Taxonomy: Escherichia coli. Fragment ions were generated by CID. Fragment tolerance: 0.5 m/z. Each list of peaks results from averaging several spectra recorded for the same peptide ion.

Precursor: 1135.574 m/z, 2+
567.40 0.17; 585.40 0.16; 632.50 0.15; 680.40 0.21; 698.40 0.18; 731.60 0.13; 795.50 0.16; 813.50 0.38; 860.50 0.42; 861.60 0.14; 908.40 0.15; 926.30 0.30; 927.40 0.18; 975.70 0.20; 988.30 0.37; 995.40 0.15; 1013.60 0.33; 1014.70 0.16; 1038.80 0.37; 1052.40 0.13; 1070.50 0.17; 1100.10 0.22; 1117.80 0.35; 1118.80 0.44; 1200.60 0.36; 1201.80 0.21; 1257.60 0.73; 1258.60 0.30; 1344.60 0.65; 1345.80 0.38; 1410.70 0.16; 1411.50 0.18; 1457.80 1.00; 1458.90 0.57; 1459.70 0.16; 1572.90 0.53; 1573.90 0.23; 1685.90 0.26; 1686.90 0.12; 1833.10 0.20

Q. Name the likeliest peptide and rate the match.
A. GHTAAFIDLSGPKDEVSAALDR (0.99)

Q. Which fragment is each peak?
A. [(632.50, "y6"), (731.60, "y7 +V"), (860.50, "y8 +E"), (975.70, "y9 +D"), (1200.60, "y11 +PK"), (1257.60, "y12 +G"), (1344.60, "y13 +S"), (1457.80, "y14 +L"), (1572.90, "y15 +D"), (1685.90, "y16 +I"), (1833.10, "y17 +F"), (988.30, "y19^2 +AA"), (1038.80, "y20^2 +T"), (585.40, "b6"), (698.40, "b7 +I"), (813.50, "b8 +D"), (926.30, "b9 +L"), (1013.60, "b10 +S"), (1070.50, "b11 +G"), (1410.70, "b14 +PKD"), (567.40, "b6-18"), (680.40, "b7-18"), (795.50, "b8-18"), (908.40, "b9-18"), (995.40, "b10-18"), (1052.40, "b11-18"), (861.60, "y8 iso1"), (927.40, "b9 iso1"), (1014.70, "b10 iso1"), (1258.60, "y12 iso1"), (1458.90, "y14 iso1"), (1573.90, "y15 iso1"), (1686.90, "y16 iso1")]

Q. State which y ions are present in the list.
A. y6, y7, y8, y9, y11, y12, y13, y14, y15, y16, y17, y19 and y20.

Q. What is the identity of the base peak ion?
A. The peak at m/z 1457.80 is the ion y14, which here means the last 14 residues (LSGPKDEVSAALDR), charge 1+.